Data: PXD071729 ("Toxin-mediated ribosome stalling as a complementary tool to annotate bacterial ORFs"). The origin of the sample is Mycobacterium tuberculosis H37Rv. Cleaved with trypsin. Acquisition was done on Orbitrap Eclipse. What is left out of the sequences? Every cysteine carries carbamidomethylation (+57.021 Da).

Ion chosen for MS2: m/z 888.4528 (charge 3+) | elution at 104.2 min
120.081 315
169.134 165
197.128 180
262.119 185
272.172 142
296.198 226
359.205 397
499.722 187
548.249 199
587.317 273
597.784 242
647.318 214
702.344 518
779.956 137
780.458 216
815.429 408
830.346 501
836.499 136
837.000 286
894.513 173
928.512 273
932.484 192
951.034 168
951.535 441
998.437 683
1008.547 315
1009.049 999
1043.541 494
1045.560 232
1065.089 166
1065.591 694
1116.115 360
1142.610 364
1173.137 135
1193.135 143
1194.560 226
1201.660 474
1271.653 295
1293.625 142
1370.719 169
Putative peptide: YAASHDGQPAPVVVEVDLLDLDSPR
ID confidence: 99%
Modifications: none | Molecular formula: C117H183N31O40 | Matched intensity: 52% | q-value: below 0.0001 | Protein's organism: Mycobacterium tuberculosis
Labelled peaks:
120.081 315 ?
169.134 165 internal-PV-CO
197.128 180 internal-PV
262.119 185 ?
272.172 142 y2
296.198 226 internal-PVV
359.205 397 y3
499.722 187 b10++
548.249 199 b11++
587.317 273 y5
597.784 242 b12++
647.318 214 b13++
702.344 518 y6
779.956 137 ?
780.458 216 ?
815.429 408 y7
830.346 501 b8
836.499 136 ?
837.000 286 ?
894.513 173 ?
928.512 273 y8
932.484 192 ?
951.034 168 ?
951.535 441 ?
998.437 683 b10
1008.547 315 ?
1009.049 999 ?
1043.541 494 y9
1045.560 232 ?
1065.089 166 ?
1065.591 694 ?
1116.115 360 ?
1142.610 364 y10
1173.137 135 ?
1193.135 143 ?
1194.560 226 b12
1201.660 474 ?
1271.653 295 y11
1293.625 142 b13
1370.719 169 y12